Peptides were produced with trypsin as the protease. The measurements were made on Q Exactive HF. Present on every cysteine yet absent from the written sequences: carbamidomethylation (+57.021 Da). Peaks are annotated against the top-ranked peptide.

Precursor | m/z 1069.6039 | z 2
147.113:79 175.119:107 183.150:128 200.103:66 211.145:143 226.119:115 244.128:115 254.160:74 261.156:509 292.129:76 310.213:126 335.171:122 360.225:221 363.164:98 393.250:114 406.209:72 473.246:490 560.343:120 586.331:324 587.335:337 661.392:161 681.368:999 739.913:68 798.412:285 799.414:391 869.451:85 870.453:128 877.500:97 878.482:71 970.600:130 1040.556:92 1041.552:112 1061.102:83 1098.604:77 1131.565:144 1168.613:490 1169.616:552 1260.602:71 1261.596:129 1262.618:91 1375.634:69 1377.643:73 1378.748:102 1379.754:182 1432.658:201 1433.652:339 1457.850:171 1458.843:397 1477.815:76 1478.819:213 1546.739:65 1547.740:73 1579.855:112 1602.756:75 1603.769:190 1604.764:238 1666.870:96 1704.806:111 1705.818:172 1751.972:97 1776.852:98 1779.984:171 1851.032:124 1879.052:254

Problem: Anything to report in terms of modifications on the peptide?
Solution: Nope.

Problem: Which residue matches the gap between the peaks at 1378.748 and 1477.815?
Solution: The residue matching the gap of 99.067 is valine (V), residue mass 99.068.

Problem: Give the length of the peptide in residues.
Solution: Residues: 20.

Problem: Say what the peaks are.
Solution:
- y1 +K, 147.113
- y2 +N, 261.156
- y3 +V, 360.225
- y5 +SL, 560.343
- y6 +T, 661.392
- y9 +PIV, 970.600
- y14, 1457.850
- b2 +RP, 254.160
- b6, 681.368
- b8 +PV, 877.500
- b9 +Y, 1040.556
- b11 +GA, 1168.613
- b13 +PI, 1378.748
- b14 +V, 1477.815
- y2-NH3, 244.128
- precursor-NH3^2, 1061.102
- internal GAP, 226.119
- internal YGA, 292.129
- internal PIV, 310.213
- b9+i, 1041.552
- b11+i, 1169.616

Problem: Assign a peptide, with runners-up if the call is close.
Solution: RPVVNDPVYGAPIVTSLVNK
Match confidence: secure
Another precursor seems to contribute: AAGYATGLGDEGGFAPDLPSNR, charge 2, m/z 1068.50; its peaks: y1 175.119, b3 200.103, b4 363.164, y4 473.246, y5 586.331, y7 798.412, y8 869.451